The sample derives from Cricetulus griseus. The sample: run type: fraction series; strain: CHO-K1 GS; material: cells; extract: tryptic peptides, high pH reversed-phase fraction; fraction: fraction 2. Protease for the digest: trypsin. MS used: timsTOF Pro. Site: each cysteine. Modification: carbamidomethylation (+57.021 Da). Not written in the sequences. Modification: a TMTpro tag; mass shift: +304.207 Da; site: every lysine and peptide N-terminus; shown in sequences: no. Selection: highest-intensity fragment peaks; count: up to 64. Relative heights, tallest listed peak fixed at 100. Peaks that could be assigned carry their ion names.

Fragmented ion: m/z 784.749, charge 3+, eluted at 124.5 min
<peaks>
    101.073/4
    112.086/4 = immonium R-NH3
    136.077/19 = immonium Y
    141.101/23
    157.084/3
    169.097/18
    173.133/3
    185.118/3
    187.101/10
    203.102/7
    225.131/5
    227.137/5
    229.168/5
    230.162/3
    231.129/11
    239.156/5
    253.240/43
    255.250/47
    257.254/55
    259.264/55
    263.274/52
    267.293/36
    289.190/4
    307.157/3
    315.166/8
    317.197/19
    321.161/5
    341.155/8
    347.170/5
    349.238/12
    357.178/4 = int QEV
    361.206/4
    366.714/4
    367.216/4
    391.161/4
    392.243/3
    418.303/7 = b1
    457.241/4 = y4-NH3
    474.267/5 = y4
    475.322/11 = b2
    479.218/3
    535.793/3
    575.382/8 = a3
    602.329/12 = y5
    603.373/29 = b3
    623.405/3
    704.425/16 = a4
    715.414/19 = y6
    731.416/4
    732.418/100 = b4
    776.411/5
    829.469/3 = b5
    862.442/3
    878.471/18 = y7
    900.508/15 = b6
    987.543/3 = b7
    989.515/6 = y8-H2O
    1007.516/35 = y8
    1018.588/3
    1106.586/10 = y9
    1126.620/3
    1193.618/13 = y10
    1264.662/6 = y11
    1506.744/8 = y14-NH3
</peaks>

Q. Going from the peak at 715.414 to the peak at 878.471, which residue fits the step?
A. The difference is 163.057, which corresponds to tyrosine (Y), residue mass 163.063.

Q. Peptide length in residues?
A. Number of residues: 19.

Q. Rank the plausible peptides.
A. LGQEPASTASVEYLQEVAR, near certain

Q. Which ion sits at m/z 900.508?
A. The peak at m/z 900.508 is b6: the first 6 residues (LGQEPA), charge 1+.

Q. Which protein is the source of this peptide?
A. E3 ubiquitin-protein ligase RNF213 (Rnf213, A0A9J7H2D3), residues 4224 to 4242.

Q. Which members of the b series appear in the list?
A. b1, b2, b3, b4, b5, b6 and b7.